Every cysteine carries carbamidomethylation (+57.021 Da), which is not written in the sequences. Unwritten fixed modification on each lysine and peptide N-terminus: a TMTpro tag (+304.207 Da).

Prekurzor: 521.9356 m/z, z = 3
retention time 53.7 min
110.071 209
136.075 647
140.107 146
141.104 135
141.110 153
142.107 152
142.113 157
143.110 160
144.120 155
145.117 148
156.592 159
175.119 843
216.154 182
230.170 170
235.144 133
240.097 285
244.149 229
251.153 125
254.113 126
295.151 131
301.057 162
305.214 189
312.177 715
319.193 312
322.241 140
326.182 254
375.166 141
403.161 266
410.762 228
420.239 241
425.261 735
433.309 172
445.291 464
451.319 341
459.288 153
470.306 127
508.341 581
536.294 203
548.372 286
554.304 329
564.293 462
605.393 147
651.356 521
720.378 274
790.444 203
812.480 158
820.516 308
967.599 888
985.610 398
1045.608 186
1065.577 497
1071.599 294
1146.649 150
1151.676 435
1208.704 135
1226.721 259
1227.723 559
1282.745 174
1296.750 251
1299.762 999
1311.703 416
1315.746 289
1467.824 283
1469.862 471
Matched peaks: nothing assigned
Candidates: none found
Neutral mass: 1562.785 Da

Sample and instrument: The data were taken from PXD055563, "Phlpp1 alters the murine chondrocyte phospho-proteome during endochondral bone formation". The sample material stems from Mus musculus. The sample: material: chondrocytes; extract: phosphopeptide enriched (Fe-NTA); fraction: 01. Enzyme used for proteolysis: trypsin. Run on Orbitrap Fusion Lumos.